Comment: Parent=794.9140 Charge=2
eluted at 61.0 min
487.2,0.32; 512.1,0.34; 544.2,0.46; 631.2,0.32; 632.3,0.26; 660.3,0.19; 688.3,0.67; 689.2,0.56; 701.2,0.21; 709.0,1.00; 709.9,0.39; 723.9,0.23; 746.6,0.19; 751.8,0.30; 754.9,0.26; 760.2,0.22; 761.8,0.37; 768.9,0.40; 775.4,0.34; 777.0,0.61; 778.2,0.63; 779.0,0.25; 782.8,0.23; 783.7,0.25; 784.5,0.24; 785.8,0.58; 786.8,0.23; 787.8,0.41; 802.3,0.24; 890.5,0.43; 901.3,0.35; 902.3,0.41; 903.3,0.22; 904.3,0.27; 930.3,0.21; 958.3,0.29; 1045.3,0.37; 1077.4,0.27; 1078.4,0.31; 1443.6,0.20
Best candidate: GDPIEFELGSGQVIK
Conf.: high, 99%
PTMs: none | Mass error: -0.6 ppm | Bond coverage: 7 of 14 | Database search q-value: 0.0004 | Neutral mass: 1587.813 Da | Stretches of unproven order: G1-D2, I4-E5, F6-L8, Q12-K15
What each peak is:
487.2,0.32 = y4; 512.1,0.34 = b5; 544.2,0.46 = y5; 631.2,0.32 = y6; 632.3,0.26 = unassigned; 660.3,0.19 = y12++; 688.3,0.67 = y7; 689.2,0.56 = unassigned; 701.2,0.21 = unassigned; 709.0,1.00 = y13++; 709.9,0.39 = unassigned; 723.9,0.23 = unassigned; 746.6,0.19 = unassigned; 751.8,0.30 = unassigned; 754.9,0.26 = unassigned; 760.2,0.22 = a7; 761.8,0.37 = unassigned; 768.9,0.40 = unassigned; 775.4,0.34 = unassigned; 777.0,0.61 = unassigned; 778.2,0.63 = unassigned; 779.0,0.25 = unassigned; 782.8,0.23 = unassigned; 783.7,0.25 = unassigned; 784.5,0.24 = unassigned; 785.8,0.58 = prec-H2O++; 786.8,0.23 = unassigned; 787.8,0.41 = unassigned; 802.3,0.24 = unassigned; 890.5,0.43 = unassigned; 901.3,0.35 = b8; 902.3,0.41 = unassigned; 903.3,0.22 = unassigned; 904.3,0.27 = unassigned; 930.3,0.21 = y9 or a9; 958.3,0.29 = b9; 1045.3,0.37 = b10; 1077.4,0.27 = y10; 1078.4,0.31 = unassigned; 1443.6,0.20 = unassigned

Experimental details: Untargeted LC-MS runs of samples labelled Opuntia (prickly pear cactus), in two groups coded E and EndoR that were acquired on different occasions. The protein sample was treated with trypsin for digestion. MS2 fragmentation method: CID. Fragment tolerance: 0.5 m/z.